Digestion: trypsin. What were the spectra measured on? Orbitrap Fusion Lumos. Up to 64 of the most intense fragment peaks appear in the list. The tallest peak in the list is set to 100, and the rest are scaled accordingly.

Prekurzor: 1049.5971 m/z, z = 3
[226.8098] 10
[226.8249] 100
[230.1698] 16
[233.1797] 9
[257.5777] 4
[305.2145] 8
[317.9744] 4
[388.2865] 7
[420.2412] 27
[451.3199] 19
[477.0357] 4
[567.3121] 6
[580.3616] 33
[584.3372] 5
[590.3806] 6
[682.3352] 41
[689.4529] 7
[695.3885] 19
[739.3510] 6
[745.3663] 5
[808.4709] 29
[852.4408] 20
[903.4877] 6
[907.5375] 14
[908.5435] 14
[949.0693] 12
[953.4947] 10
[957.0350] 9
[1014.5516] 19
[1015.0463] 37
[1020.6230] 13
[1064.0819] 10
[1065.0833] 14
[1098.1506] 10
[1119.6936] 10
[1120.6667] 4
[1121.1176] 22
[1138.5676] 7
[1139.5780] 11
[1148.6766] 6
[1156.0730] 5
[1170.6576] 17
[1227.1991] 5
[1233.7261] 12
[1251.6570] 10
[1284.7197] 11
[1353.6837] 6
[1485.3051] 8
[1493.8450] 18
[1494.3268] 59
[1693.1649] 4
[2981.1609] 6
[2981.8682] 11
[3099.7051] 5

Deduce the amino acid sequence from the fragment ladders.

Precursor record: m/z 1049.5971 | charge 3+ | neutral mass 3145.769 Da.

The y series goes from the C-terminus, and its starting value is water plus a proton (19.018):
y1 451.3199: +432.3021 = K(+304.21)
y2 580.3616: +129.0417 = E
y3 695.3885: +115.0269 = D
y4 808.4709: +113.0824 = L/I
y5 907.5375: +99.0666 = V
y6 1020.6230: +113.0855 = L/I
y7 1119.6936: +99.0706 = V
Delta (MH+ - last y): 2027.08 = a gap (residues unknown)

b series, N-terminal residue first, counted from a proton (1.007):
b1 420.2412: +419.2339 = D with the terminal +304.21
b2 567.3121: +147.0709 = F
b3 682.3352: +115.0231 = D
b4 739.3510: +57.0158 = G
b5 852.4408: +113.0898 = L/I
b6 953.4947: +101.0539 = T
b8 1138.5676: +185.0729 = perhaps A + N, or G + Q (order unknown)
b9 1251.6570: +113.0894 = L/I

Given the precursor mass, the b ion at 1251.6570 and the y ion at 1119.6936 break bonds that are 776.43 apart: a gap (residues unknown)

Sequence with mass gaps: [+304.2071]-DFDGLT{185.0729}L{776.43}VLVLDEK[+304.2071]. L stands for leucine or isoleucine, which have the same mass.

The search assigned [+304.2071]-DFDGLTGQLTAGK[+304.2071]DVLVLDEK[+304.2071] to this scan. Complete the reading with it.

185.0729: GQ, 185.080 by calculation
776.43: TAGK[+304.2071]D, 776.435 by calculation
The peptide's calculated mass is 3145.769 Da.

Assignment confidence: 99%
Fragment matches:
451.3199 y1
580.3616 y2
695.3885 y3
808.4709 y4
907.5375 y5
1020.6230 y6
1119.6936 y7
420.2412 b1
567.3121 b2
682.3352 b3
739.3510 b4
852.4408 b5
953.4947 b6
1138.5676 b8
1251.6570 b9
957.0350 b13²⁺
1014.5516 b14²⁺
1064.0819 b15²⁺
305.2145 tag ion
908.5435 y5 iso1
1015.0463 b14²⁺ iso1